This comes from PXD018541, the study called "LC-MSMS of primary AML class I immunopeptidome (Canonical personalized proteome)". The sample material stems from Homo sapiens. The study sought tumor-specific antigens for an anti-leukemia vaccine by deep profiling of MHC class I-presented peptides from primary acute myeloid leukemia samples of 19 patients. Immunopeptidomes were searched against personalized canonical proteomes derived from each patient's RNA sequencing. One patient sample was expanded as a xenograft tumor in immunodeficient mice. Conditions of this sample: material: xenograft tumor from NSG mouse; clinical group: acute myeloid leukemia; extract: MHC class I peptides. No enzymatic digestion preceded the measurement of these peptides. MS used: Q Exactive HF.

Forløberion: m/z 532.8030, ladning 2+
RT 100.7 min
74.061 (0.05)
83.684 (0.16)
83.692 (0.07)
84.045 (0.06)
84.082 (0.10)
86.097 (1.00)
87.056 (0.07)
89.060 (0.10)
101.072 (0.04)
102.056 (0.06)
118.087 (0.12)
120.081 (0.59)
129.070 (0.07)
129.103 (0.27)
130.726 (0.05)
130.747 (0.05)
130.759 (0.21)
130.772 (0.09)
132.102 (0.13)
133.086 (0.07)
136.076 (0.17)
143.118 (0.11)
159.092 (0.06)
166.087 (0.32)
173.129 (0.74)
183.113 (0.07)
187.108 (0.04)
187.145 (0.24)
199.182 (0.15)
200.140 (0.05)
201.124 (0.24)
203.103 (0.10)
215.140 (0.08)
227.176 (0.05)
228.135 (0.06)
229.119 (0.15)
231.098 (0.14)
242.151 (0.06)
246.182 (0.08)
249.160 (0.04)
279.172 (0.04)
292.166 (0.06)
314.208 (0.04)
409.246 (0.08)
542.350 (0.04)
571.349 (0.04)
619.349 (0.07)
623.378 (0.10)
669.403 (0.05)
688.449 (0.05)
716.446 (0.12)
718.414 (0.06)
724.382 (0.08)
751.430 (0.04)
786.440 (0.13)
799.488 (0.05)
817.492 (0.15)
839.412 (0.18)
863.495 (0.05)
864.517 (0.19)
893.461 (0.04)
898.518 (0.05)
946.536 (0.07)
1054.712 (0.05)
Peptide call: TEKLSINLF
Certainty: 75%
Measured neutral mass: 1063.591 Da
Ion assignments: 166.09 = y(1)+; 279.17 = y(2)+; 231.10 = b(2)+; 786.44 = b(7)+; 817.49 = y(7)-NH3+; 409.25 = y(7)-NH3++; 946.54 = y(8)-NH3+; 74.06 = a(1)+; 203.10 = a(2)+; 84.05 = immonium E-H2O; 84.08 = immonium K-NH3; 86.10 = immonium L/I; 87.06 = immonium N; 102.06 = immonium E; 120.08 = immonium F
Likely also present: SLLQTLYKV/2 at m/z 532.82, with 118.09 = y(1)+; 201.12 = b(2)+; 246.18 = y(2)+; 314.21 = b(3)+; 623.38 = y(5)+; 751.43 = y(6)+; 864.52 = y(7)+